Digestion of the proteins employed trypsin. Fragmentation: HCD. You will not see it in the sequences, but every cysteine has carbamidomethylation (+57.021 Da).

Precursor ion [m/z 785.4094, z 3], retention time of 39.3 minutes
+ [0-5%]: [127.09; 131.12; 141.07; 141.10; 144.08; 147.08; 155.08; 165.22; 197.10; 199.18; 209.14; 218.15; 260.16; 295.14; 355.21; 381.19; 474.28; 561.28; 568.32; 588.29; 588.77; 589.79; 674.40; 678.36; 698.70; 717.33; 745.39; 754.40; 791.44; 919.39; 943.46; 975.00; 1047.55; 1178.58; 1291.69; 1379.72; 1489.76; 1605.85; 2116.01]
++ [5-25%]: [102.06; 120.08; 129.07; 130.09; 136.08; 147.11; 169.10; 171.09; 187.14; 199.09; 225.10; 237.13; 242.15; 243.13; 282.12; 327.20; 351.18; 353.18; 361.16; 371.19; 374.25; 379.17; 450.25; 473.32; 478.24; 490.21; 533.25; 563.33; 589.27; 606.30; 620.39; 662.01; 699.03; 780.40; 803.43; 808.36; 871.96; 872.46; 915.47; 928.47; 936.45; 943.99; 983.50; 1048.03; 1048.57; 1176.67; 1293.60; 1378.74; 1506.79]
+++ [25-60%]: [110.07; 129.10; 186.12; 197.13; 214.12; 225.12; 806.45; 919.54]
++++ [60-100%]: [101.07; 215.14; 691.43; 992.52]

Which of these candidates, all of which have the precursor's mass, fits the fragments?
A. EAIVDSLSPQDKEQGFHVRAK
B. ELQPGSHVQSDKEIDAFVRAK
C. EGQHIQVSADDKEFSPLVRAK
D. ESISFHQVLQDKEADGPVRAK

The answer is B, ELQPGSHVQSDKEIDAFVRAK. A count of matched b and y ions gives 4 for A, 19 for B, 5 for C and 5 for D.

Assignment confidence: high
Peak assignments: 101.07 immonium Q | 102.06 a1 | 110.07 immonium H | 120.08 immonium F | 127.09 internal-PG-CO | 129.10 y1-H2O | 130.09 y1-NH3 | 147.11 y1 | 155.08 internal-PG | 197.10 internal-SH-CO | 209.14 internal-HV-CO | 215.14 a2 | 218.15 y2 | 225.10 internal-SH | 225.12 b2-H2O | 237.13 internal-HV | 242.15 internal-LQ | 243.13 b2 | 282.12 internal-GSH | 353.18 b3-H2O | 371.19 b3 | 374.25 y3 | 379.17 internal-PGSH | 381.19 internal-GSHV | 473.32 y4 | 474.28 internal-AFVR | 478.24 internal-PGSHV | 606.30 internal-PGSHVQ | 620.39 y5 | 662.01 y18 3+ | 674.40 y6-NH3 | 691.43 y6 | 745.39 y13-NH3 2+ | 803.43 y14 2+ | 806.45 y7 | 871.96 y15 2+ | 872.46 y15 2+ iso1 | 915.47 y16 2+ | 919.54 y8 | 943.99 y17 2+ | 983.50 y18-H2O 2+ | 992.52 y18 2+ | 1047.55 y19-H2O 2+ | 1048.03 y19-NH3 2+ | 1176.67 y10 | 1378.74 y12 | 1489.76 y13-NH3 | 1506.79 y13 | 1605.85 y14